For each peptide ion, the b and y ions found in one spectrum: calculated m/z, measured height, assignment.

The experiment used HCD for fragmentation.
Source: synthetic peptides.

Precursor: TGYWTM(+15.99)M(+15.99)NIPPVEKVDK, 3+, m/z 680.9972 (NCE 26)
147.113	31	y1
159.076	57	b2
262.140	24	y2
322.140	121	b3
361.208	11	y3
407.737	34	y7^2
456.263	639	y8^2
489.303	27	y4
508.219	84	b4
569.827	4	y10^2
609.267	22	b5
618.346	33	y5
643.345	11	y11^2
716.862	46	y12^2
717.414	16	y6
756.302	23	b6
767.386	108	y13^2
814.467	186	y7
860.426	173	y14^2
903.338	22	b7
911.520	999	y8
941.958	49	y15^2
970.468	28	y16^2
1017.380	137	b8
1024.604	12	y9
1130.464	75	b9
1138.647	5	y10
1285.682	6	y11

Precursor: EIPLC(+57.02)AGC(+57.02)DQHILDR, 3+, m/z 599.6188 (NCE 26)
175.119	113	y1
243.134	144	b2
290.146	25	y2
327.190	38	y5^2
391.219	38	y6^2
403.230	62	y3
516.314	34	y4
528.748	30	y8^2
557.259	107	y9^2
592.777	208	y10^2
653.373	55	y5
672.793	774	y11^2
729.335	152	y12^2
777.861	999	y13^2
1056.489	36	y8
1113.511	29	y9
1184.548	34	y10
1344.578	35	y11

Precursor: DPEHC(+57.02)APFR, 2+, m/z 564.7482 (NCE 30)
175.119	54	y1
213.087	51	b2
322.187	6	y2
342.130	39	b3
394.187	513	y6^2
419.240	122	y3
458.708	82	y7^2
479.188	47	b4
490.277	163	y4
507.235	999	y8^2
639.219	35	b5
650.308	402	y5
710.256	39	b6
787.367	316	y6
916.409	113	y7
954.377	11	b8

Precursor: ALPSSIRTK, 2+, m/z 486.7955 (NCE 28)
147.113	3	y1
185.128	52	b2
248.160	2	y2
282.181	2	b3
302.692	1	y5^2
346.208	3	y6^2
369.213	1	b4
394.735	999	y7^2
404.262	7	y3
451.277	19	y8^2
456.245	1	b5
517.346	9	y4
604.378	34	y5
691.410	54	y6
725.430	1	b7
788.462	162	y7
826.478	1	b8

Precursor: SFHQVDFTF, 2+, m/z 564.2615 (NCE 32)
166.086	999	y1
235.108	96	b2
267.134	443	y2
357.664	52	b6^2
372.167	300	b3
431.198	23	b7^2
481.722	48	b8^2
500.225	430	b4
599.294	305	b5
628.298	16	y5
714.321	639	b6
861.389	340	b7
962.437	87	b8

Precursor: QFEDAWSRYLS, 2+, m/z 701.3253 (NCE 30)
106.050	82	y1
219.134	129	y2
276.134	292	b2
405.177	157	b3
510.730	94	b8^2
520.204	42	b4
538.298	183	y4
591.241	48	b5
592.262	118	b9^2
625.330	870	y5
648.804	51	b10^2
811.410	999	y6
882.447	673	y7
997.474	628	y8
1020.453	54	b8
1126.516	896	y9
1183.517	71	b9
1273.585	127	y10

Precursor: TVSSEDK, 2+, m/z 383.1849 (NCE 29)
147.113	171	y1
201.123	190	b2
262.140	321	y2
391.182	75	y3
478.214	99	y4
565.246	999	y5
664.315	69	y6

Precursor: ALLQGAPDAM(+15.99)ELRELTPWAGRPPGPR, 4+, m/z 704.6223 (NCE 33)
175.119	155	y1
185.128	509	b2
298.213	151	b3
404.233	32	y8^2
426.271	36	b4
483.293	25	b5
523.299	108	y5
545.799	42	y10^2
554.330	26	b6
568.322	48	y15^3
652.865	36	y12^2
660.348	28	y17^3
684.027	176	y18^3
717.386	30	y13^2
722.369	75	y19^3
754.720	723	y20^3
778.399	138	y21^3
797.406	999	y22^3
797.414	999	b22^3
840.092	394	y23^3
863.446	55	b16^2
877.787	147	y24^3
915.482	35	y25^3

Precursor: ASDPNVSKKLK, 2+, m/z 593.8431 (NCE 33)
147.113	174	y1
159.076	52	b2
260.197	63	y2
274.103	47	b3
408.769	38	y7^2
457.295	999	y8^2
514.809	116	y9^2
558.325	83	y10^2
584.267	52	b6
603.419	226	y5
702.487	90	y6
816.530	186	y7
913.583	317	y8
927.489	48	b9
1028.610	52	y9
1040.573	47	b10

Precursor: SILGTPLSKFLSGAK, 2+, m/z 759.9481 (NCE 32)
147.113	64	y1
201.123	400	b2
218.150	17	y2
275.171	52	y3
314.207	94	b3
362.203	89	y4
371.229	73	b4
472.277	48	b5
475.287	47	y5
475.787	15	y9^2
524.313	460	y10^2
569.329	7	b6
574.837	95	y11^2
603.348	125	y12^2
622.356	111	y6
651.377	78	b13^2
659.890	375	y13^2
716.432	26	y14^2
750.451	66	y7
837.483	186	y8
950.567	71	y9
1044.609	21	b10
1047.620	999	y10
1148.667	75	y11
1157.693	7	b11
1205.689	309	y12
1301.746	15	b13
1318.773	146	y13

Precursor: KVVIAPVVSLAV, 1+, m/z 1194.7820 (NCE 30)
327.239	192	b3
440.323	232	b4
511.360	999	b5
684.429	617	y7
707.481	486	b7
755.466	173	y8
806.550	585	b8
893.582	152	b9
1006.666	484	b10
1077.703	413	b11

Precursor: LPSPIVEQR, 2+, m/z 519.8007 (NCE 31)
175.119	181	y1
211.144	421	b2
298.176	241	b3
303.178	181	y2
371.216	935	y6^2
395.229	27	b4
414.732	260	y7^2
432.220	99	y3
463.259	999	y8^2
508.313	18	b5
531.289	283	y4
644.373	136	y5
741.425	817	y6
828.457	584	y7
925.510	144	y8

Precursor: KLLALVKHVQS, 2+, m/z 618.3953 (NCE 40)
106.050	169	y1
234.108	225	y2
242.186	339	b2
333.177	62	y3
349.203	32	y6^2
355.270	270	b3
405.745	24	y7^2
426.307	200	b4
441.264	20	y8^2
470.236	999	y4
501.845	22	b9^2
539.392	147	b5
598.331	459	y5
638.460	134	b6
697.399	193	y6
766.555	45	b7
810.483	159	y7
881.520	224	y8
994.604	178	y9
1002.682	53	b9
1107.688	48	y10

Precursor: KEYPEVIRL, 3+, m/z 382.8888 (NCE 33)
132.102	178	y1
258.145	99	b2
288.203	621	y2
401.287	999	y3
421.208	874	b3
500.355	876	y4
518.261	128	b4
629.398	176	y5
647.304	172	b5